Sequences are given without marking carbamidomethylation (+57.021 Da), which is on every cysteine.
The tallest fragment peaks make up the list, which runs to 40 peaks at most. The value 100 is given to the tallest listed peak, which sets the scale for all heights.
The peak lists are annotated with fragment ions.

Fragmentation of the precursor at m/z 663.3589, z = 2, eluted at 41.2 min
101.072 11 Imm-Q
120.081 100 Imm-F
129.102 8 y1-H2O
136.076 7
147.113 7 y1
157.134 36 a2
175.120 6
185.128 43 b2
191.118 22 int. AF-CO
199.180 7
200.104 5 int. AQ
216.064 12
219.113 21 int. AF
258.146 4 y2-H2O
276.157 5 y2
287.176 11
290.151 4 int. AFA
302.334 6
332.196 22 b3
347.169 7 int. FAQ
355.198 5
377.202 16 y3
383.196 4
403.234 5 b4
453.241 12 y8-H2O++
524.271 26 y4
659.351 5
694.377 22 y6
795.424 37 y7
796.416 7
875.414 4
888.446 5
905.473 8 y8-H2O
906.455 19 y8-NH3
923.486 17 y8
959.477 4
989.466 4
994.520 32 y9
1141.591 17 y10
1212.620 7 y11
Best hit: LAFAQTGIFTEK
Match confidence: 99%
Not ruled out: none
PTMs: none
Formula: C62H96N14O18
Monoisotopic mass: 1324.7027 Da
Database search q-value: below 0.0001
Observed mass: 1324.703 Da
Order taken from the database: G7-I8

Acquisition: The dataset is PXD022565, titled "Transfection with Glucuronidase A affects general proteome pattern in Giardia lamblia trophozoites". The material is from Giardia duodenalis assemblage B. Sample details: strain: WBC6; material: trophozoites; genotype: wild type (untransfected); medium: modified TYI-S-33. Peptides were generated by digestion with trypsin. These are HCD spectra acquired on Q Exactive HF.